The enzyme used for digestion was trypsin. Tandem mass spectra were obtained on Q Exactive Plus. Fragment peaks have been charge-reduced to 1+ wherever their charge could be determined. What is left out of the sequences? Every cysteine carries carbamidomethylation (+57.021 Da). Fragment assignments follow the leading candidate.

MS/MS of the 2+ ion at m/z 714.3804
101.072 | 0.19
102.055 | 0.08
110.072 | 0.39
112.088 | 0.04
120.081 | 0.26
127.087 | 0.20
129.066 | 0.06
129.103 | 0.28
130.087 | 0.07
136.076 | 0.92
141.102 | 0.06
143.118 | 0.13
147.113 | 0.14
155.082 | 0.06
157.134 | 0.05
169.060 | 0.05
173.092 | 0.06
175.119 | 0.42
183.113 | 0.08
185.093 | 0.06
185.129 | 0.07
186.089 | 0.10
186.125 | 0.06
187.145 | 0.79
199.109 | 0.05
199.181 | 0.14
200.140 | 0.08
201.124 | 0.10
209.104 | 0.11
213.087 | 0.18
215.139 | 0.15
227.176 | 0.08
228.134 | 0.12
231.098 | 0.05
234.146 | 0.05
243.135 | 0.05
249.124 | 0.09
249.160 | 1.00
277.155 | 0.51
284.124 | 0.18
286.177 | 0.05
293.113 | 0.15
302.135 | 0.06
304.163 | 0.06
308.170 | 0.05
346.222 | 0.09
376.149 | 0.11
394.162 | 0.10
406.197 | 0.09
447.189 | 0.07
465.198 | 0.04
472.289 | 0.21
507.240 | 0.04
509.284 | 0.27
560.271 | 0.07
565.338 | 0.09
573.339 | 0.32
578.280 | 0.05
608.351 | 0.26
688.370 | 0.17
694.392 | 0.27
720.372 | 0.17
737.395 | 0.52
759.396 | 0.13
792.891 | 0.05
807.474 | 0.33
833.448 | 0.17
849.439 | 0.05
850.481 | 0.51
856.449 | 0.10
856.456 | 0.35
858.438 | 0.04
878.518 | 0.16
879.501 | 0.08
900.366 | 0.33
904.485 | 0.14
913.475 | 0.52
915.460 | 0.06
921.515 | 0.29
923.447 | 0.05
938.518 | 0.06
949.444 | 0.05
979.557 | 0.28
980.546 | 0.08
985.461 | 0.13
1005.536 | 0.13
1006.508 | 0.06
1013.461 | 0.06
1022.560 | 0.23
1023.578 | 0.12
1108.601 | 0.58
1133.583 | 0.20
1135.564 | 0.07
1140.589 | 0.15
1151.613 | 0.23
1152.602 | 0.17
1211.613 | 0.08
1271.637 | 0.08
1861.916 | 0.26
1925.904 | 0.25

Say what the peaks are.
y1 (175.119); y2 (346.222); y3 (509.284); y4 (608.351); y5 (737.395); y6 (850.481); y7 (921.515); y8 (1022.560); y9 (1151.613); b2 (277.155); b3 (406.197); b4 (507.240); b5 (578.280); y5-NH3 (720.372); y6-NH3 (833.448); y7-NH3 (904.485); y8-NH3 (1005.536); y9-H2O (1133.583); b5-H2O (560.271); a2 (249.160); internal ETA-H2O (284.124); internal TAL (286.177); internal ETA (302.135); internal YET-H2O (376.149); internal YET (394.162); internal YETA (465.198); E immonium (102.055); R-NH3 immonium (112.088); Y immonium (136.076)

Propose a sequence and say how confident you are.
IYETALEVYK(+43.01)R
Certainty: 0.90

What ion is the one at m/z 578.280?
The ion b5 gives the peak at m/z 578.280; it corresponds to the first 5 residues (IYETA), charge 1+.

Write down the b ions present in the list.
b2, b3, b4 and b5.

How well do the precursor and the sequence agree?
The calculated m/z is 714.3801, so the error is +0.4 ppm.